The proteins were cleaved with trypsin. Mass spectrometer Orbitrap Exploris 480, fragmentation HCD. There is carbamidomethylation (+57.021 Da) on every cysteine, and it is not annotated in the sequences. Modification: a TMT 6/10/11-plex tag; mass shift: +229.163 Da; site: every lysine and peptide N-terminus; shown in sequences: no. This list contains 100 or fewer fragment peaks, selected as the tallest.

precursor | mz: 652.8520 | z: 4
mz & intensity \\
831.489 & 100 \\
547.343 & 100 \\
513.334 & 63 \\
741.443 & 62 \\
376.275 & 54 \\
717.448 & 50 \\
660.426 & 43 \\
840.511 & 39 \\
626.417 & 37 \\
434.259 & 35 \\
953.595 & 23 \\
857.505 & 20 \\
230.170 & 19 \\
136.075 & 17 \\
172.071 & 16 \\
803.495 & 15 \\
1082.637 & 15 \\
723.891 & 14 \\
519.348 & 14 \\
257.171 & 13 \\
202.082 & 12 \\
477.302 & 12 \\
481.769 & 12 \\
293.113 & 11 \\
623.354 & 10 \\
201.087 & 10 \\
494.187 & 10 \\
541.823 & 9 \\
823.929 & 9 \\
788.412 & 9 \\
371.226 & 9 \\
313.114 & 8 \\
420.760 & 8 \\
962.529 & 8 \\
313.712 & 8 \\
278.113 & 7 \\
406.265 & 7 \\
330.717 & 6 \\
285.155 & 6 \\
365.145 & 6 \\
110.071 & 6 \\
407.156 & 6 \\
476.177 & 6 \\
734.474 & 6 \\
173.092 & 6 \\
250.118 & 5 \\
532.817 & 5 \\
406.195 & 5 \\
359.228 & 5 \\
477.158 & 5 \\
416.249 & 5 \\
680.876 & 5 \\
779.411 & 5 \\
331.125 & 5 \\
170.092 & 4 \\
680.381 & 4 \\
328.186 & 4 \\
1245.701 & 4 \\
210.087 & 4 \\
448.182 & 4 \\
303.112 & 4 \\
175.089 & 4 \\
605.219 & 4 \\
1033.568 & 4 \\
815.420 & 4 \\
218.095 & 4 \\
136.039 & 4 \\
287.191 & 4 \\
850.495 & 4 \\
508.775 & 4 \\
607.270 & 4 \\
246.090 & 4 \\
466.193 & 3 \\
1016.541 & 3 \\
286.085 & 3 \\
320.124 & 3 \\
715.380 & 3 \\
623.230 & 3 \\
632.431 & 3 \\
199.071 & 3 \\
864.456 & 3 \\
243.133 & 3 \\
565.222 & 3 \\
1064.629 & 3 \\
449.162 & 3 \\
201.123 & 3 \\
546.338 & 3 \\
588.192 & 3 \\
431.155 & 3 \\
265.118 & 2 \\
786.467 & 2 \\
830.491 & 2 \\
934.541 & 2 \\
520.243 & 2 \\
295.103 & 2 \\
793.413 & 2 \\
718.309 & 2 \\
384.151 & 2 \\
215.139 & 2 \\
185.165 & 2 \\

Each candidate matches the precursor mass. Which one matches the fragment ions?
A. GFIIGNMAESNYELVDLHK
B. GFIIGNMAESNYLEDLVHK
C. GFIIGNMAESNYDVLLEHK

(A)
The number of matched b and y ions is 27 for A, 21 for B and 19 for C.

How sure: high, 99%
Fragment annotation:
831.489  b6
547.343  b3
513.334  y2
741.443  y4
376.275  y1
717.448  b5
660.426  b4
840.511  y5
626.417  y3
434.259  b2
953.595  y6
230.170  whole tag
136.075  imm(Y)
172.071  internal GN
803.495  a6
1082.637  y7
723.891  y10 2+
519.348  a3
257.171  y2 2+
202.082  internal SN
477.302  y6 2+
293.113  internal YE
623.354  y8 2+
201.087  internal AE
494.187  internal ESNY
541.823  y7 2+
823.929  y12 2+
788.412  y11 2+
371.226  y4 2+
313.114  internal ESN-H2O
420.760  y5 2+
962.529  b7
313.712  y3 2+
278.113  internal NY
406.265  a2
285.155  internal IGN
365.145  internal SNY
110.071  imm(H)
407.156  internal NYE
173.092  internal AE-CO
250.118  internal NY-CO
532.817  y7-H2O 2+
406.195  internal YEL
416.249  b2-H2O
779.411  y11-H2O 2+
331.125  internal ESN
680.381  y9 2+
328.186  internal LVD
1245.701  y8
303.112  internal GNM
1033.568  b8
815.420  y12-NH3 2+
218.095  internal NM-CO
287.191  b1
246.090  internal NM
1016.541  b8-NH3
715.380  y10-NH3 2+
632.431  a4
243.133  internal EL
1064.629  y7-H2O
265.118  internal YE-CO
934.541  a7
215.139  internal EL-CO